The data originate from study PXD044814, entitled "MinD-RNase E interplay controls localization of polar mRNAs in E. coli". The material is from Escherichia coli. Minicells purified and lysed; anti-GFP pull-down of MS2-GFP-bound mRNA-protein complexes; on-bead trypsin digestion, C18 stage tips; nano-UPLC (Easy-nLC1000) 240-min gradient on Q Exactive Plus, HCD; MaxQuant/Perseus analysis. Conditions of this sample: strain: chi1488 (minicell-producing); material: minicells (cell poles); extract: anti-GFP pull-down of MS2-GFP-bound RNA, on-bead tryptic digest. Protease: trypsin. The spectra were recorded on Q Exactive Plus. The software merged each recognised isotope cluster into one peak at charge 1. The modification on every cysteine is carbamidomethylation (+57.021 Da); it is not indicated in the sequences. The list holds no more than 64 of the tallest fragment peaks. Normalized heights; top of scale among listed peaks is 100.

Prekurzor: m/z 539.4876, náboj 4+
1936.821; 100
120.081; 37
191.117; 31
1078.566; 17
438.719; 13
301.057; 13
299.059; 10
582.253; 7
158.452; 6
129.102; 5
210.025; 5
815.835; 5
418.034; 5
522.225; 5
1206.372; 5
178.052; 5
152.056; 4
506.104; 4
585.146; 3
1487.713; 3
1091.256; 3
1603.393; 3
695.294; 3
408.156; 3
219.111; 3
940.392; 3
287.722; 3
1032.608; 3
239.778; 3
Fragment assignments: 438.719 [y7++], 582.253 [y10++], 940.392 [y16++], 1936.821 [y17], 695.294 [y18+++], 219.111 [b2], 129.102 [y1-H2O], 191.117 [a2], 120.081 [F immonium]
Best candidate: AFGNCQKADGDDNRAVECK
Estimated confidence: high, 90%
PTMs: only the fixed ones
Chemical formula: C85H135N29O33S2
Calculated monoisotopic mass: 2153.9219 Da
Error: -0.3 ppm
Share of listed intensity explained: 66%
Backbone bonds with an ion: 5 of 18
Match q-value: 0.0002
Species: Escherichia coli
Measured neutral mass: 2153.921 Da
Stretches of unproven order: N4-D9, G10-D12, N13-K19